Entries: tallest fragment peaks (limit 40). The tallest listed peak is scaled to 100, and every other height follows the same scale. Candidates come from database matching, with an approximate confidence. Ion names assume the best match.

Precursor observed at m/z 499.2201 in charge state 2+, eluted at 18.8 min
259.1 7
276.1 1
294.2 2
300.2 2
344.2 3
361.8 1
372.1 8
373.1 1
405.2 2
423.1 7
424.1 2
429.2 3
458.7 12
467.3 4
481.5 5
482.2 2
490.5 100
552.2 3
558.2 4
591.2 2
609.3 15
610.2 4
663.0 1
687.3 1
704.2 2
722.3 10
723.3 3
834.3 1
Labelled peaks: {"parent-H2O++": 490.5, "y5": 609.3, "y6": 722.3, "b3-NH3": 372.1, "y3": 423.1, "b2-NH3": 259.1, "b5-NH3": 558.2, "y5 isotope": 610.2, "y4": 552.2, "y6 isotope": 723.3, "b4-NH3": 429.2, "y2": 294.2, "y3 isotope": 424.1, "b3-NH3 isotope": 373.1}
Rank 1: QM[Oxidation]LGEEM[Oxidation]K, 99%
Molecular formula: C39H68N10O16S2
Calculated mass: 996.4256 Da
Precursor mass error: +0.0 ppm
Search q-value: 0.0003
Protein's organism: Escherichia coli
Neutral mass: 996.426 Da

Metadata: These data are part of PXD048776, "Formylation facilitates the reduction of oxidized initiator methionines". organism=Escherichia coli. The study asks how formylation or acetylation of initiator methionines affects their oxidation and their enzymatic reduction by methionine sulfoxide reductases. These two runs appear to be in vitro assays of a formylated MobB N-terminal substrate reduced by MsrA or by MsrB. Proteins were cut into peptides with trypsin. MS/MS fragmentation: CID. Expect fragment mass errors of up to 0.5 m/z.